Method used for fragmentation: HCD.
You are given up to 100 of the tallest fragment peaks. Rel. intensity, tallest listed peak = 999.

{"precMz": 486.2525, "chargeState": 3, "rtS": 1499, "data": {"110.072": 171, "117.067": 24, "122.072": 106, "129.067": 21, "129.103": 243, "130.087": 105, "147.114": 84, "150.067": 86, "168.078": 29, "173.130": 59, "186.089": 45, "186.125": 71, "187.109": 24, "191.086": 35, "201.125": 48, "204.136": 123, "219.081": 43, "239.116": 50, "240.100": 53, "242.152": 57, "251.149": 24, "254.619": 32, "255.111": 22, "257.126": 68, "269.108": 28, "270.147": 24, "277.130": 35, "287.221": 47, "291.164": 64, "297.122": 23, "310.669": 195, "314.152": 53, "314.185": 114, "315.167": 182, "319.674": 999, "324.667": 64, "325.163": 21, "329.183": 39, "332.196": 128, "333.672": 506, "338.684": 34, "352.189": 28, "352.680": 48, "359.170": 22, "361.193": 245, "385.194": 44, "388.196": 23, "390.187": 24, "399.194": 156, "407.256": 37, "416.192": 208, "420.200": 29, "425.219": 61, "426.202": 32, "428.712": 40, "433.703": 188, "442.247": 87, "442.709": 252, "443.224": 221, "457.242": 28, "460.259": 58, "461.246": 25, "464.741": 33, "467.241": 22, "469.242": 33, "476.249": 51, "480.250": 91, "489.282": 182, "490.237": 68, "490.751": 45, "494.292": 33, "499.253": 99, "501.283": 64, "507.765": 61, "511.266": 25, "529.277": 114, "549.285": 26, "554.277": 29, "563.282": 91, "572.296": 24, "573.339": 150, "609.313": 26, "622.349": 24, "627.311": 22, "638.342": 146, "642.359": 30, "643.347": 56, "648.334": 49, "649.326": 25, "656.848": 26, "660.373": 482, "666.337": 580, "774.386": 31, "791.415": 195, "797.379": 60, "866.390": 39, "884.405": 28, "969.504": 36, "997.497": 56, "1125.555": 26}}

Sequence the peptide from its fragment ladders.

The uncharged mass of the precursor at m/z 486.2525 (3+) is 1455.736 Da.

y ladder, read from the C-terminal end, beginning with water plus a proton (19.018):
y1 147.114: +128.096 = K
y2 204.136: +57.022 = G
y3 332.196: +128.060 = Q
y4 460.259: +128.063 = Q
y5 573.339: +113.080 = L/I
y6 660.373: +87.034 = S
y7 791.415: +131.042 = M
From the final y ion to the whole peptide (MH+): 665.33 = an unassigned stretch

b ions: N-terminus first, starting mass one proton (1.007):
b 416.192: +415.185 = an unassigned stretch
b 529.277: +113.085 = L/I
b 666.337: +137.060 = H
b 797.379: +131.042 = M
b 884.405: +87.026 = S
b 997.497: +113.092 = L/I
b 1125.555: +128.058 = Q
What is left from the last b ion to MH+ less water: 313.18 = an unassigned stretch

Sequence with mass gaps: <415.185>LHMSLQQGK. Leu and Ile weigh the same, so both are written L.

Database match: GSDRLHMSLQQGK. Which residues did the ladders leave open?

Gap 415.185 -> GSDR (415.182)
Its calculated mass is 1455.725 Da, and the precursor gives 1455.736.

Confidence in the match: 0.99
Labelled peaks:
  147.114 y(1)
  204.136 y(2)
  332.196 y(3)
  460.259 y(4)
  573.339 y(5)
  660.373 y(6)
  791.415 y(7)
  464.741 y(8)^2
  656.848 y(11)^2
  416.192 b(4)
  529.277 b(5)
  666.337 b(6)
  333.672 b(6)^2
  797.379 b(7)
  399.194 b(7)^2
  884.405 b(8)
  442.709 b(8)^2
  997.497 b(9)
  499.253 b(9)^2
  1125.555 b(10)
  563.282 b(10)^2
  627.311 b(11)^2
  129.103 y(1)-H2O
  130.087 y(1)-NH3
  186.125 y(2)-H2O
  187.109 y(2)-NH3
  314.185 y(3)-H2O
  315.167 y(3)-NH3
  442.247 y(4)-H2O
  443.224 y(4)-NH3
  642.359 y(6)-H2O
  643.347 y(6)-NH3
  774.386 y(7)-NH3
  511.266 b(5)-H2O
  324.667 b(6)-H2O^2
  390.187 b(7)-H2O^2
  433.703 b(8)-H2O^2
  554.277 b(10)-H2O^2
  117.067 a(2)
  388.196 a(4)
  501.283 a(5)
  638.342 a(6)
  969.504 a(9)
  480.250 p-H2O^3
  173.130 int(SL-CO)
  186.089 int(QG)
  191.086 int(MS-CO)
  201.125 int(SL)
  219.081 int(MS)
  242.152 int(LQ)
  257.126 int(QQ)
  269.108 int(HM)
  329.183 int(SLQ)
  359.170 int(SDR)
  407.256 int(RLH)
  457.242 int(SLQQ)
  110.072 imm. H